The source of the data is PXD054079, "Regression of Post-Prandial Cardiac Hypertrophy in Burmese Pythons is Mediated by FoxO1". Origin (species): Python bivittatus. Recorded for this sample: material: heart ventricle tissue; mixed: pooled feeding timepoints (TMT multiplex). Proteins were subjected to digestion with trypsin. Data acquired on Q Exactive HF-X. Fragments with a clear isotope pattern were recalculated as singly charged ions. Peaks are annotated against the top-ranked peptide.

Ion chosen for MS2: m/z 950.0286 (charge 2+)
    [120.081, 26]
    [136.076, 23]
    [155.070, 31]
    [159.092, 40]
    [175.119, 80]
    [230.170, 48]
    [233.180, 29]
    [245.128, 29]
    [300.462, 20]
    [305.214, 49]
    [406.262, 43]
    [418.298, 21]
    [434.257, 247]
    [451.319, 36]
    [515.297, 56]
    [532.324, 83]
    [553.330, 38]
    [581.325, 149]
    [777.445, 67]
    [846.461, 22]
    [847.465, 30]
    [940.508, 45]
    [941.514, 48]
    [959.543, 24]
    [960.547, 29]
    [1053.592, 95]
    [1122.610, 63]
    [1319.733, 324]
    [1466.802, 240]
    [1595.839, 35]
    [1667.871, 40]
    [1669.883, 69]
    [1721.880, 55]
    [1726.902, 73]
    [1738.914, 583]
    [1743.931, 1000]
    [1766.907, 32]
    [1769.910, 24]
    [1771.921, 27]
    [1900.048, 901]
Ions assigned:
m/z 175.119: y1 +R
m/z 532.324: y4 +PFL
m/z 846.461: y6 +WQ
m/z 959.543: y7 +L
m/z 1122.610: y8 +Y
m/z 434.257: b1 +[TMTpro]-E
m/z 581.325: b2 +F
m/z 777.445: b4 +PV
m/z 940.508: b5 +Y
m/z 1053.592: b6 +L
m/z 515.297: y4-NH3
m/z 406.262: a1
m/z 553.330: a2
m/z 941.514: parent-NH3²⁺
m/z 120.081: F immonium
m/z 136.076: Y immonium
m/z 159.092: W immonium
m/z 305.214: tag ion
Rank 1: [TMTpro]-EFPVYLWQPFLR
Confidence in the match: very strong
Could also be: nothing close
PTMs: a TMTpro tag on the N-terminus; Chemical formula: C89[13C]7H136N18[15N]2O20; Share of listed intensity explained: 25%; Bonds covered: 7 of 11; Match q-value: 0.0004; Source protein: Protein Niban (FAM129A, A0A9F2R2V3); Position in protein: 161-172; Precursor neutral mass: 1898.043 Da